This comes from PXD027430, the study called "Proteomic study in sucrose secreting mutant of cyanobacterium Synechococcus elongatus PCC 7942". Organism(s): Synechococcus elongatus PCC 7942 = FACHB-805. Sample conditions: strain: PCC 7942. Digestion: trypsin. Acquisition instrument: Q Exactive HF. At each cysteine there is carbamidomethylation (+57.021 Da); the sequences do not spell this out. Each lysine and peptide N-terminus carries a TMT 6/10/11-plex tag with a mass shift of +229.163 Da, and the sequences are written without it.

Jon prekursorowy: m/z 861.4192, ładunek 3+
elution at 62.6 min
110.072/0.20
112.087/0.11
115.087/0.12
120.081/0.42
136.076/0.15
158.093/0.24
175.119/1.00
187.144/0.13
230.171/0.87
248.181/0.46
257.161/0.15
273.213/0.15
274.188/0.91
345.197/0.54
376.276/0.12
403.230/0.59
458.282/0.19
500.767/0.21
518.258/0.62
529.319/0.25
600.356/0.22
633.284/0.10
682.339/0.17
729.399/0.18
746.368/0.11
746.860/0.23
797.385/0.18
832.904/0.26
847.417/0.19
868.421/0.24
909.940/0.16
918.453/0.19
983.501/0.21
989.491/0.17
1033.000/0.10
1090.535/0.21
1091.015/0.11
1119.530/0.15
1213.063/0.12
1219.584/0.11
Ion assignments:
y1: 175.119
y2: 274.188
y3: 403.230
y4: 518.258
y5: 633.284
y6: 746.368
y7: 847.417
y8: 918.453
y9: 989.491
y10: 1090.535
y11: 1219.584
y20^2: 1119.530
b1: 345.197
b2: 458.282
b3: 529.319
b4: 600.356
b5: 729.399
b7^2: 500.767
b10^2: 682.339
b11^2: 746.860
b12^2: 797.385
b13^2: 832.904
b14^2: 868.421
b17^2: 1033.000
y1-NH3: 158.093
y2-NH3: 257.161
b7-NH3: 983.501
b15-H2O^2: 909.940
immonium R-NH3: 112.087
immonium F: 120.081
whole tag: 230.171
Top candidate: DIAAERDFSEETAATIDDEVR - 0.99
Mods: only the fixed ones | Formula: C105[13C]4H173N28[15N]O43 | Theoretical neutral mass: 2581.2347 Da | Mass error: +0.4 ppm | Matched intensity: 86% | Backbone bonds with an ion: 17 of 20 | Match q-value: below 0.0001 | From protein: ATP-dependent zinc metalloprotease FtsH (ftsH, Q31RJ0)